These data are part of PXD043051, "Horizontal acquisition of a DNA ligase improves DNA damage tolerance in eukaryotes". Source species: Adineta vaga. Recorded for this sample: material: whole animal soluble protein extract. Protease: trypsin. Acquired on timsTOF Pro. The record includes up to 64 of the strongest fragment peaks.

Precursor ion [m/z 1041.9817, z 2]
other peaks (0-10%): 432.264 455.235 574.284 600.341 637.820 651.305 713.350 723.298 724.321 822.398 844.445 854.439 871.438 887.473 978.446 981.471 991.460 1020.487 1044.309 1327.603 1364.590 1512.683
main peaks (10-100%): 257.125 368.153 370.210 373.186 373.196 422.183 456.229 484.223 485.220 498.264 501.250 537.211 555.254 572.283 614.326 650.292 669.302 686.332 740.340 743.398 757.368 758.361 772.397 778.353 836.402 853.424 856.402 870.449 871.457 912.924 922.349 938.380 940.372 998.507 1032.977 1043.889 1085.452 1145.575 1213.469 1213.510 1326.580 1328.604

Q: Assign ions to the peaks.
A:
ion	m/z
internal ANA	257.13
internal ANAL	370.21
b3	373.19
y3	422.18
b4-NH3	484.22
b4	501.25
y4	537.21
b5-NH3	555.25
b5	572.28
y5	650.29
b6-NH3	669.30
b6	686.33
b7-NH3	740.34
b7	757.37
y6	778.35
b8-NH3	853.42
b8	870.45
y7	938.38
b9-NH3	981.47
b9	998.51
p-H2O++	1032.98
y8	1085.45
b10	1145.58
y9	1213.51
y10	1326.58

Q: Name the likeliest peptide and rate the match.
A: QMLQANALQFC(cam)QIDSC(cam)R (prob. 99%)

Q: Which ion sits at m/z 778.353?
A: The signal at m/z 778.353 is annotated y6: the last 6 residues (QIDSCR), charge 1+.

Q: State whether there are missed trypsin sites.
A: Count: 0.

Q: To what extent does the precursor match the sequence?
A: Error +2.1 ppm vs. calculated m/z 1041.9795.